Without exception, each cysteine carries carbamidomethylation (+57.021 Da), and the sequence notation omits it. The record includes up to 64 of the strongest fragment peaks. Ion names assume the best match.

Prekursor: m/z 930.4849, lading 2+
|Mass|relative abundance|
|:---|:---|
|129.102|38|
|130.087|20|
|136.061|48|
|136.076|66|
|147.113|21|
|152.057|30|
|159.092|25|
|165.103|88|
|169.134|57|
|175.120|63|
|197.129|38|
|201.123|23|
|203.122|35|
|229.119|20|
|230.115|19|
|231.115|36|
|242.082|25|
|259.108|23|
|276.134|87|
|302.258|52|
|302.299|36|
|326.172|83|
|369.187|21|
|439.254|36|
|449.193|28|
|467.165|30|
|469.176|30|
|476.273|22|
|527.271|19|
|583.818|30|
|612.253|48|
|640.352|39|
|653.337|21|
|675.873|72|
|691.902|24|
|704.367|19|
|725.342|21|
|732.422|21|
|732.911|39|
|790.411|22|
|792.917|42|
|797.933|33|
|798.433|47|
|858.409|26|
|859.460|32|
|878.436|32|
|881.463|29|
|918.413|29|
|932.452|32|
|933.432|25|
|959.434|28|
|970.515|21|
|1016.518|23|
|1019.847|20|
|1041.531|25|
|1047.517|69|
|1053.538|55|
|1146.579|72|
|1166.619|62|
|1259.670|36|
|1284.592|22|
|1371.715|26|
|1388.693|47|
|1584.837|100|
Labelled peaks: 147.113 y1, 476.273 y4, 1047.517 y9, 1146.579 y10, 1259.670 y11, 1388.693 y12, 1584.837 y14, 792.917 y14++, 276.134 b2, 129.102 y1-H2O, 130.087 y1-NH3, 259.108 b2-NH3, 326.172 internal PVE, 439.254 internal PVEI
Ranked matches: {"FQPVEIVDEVIDLDTK": "90%"}
Mods: none
Precursor mass error: -0.6 ppm
Intensity explained: 29%
Backbone bonds with an ion: 7 of 15
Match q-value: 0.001
Taxon: Ectocarpus siliculosus

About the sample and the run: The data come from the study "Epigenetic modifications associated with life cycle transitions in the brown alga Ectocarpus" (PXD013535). The sample was obtained from Ectocarpus siliculosus. The sample: strain: Ec32; material: histones from isolated nuclei; extract: acid-extracted histones, SDS-PAGE gel band, protease digest. Peptides were generated by digestion with trypsin. MS instrument: Q Exactive HF-X | fragmentation: HCD.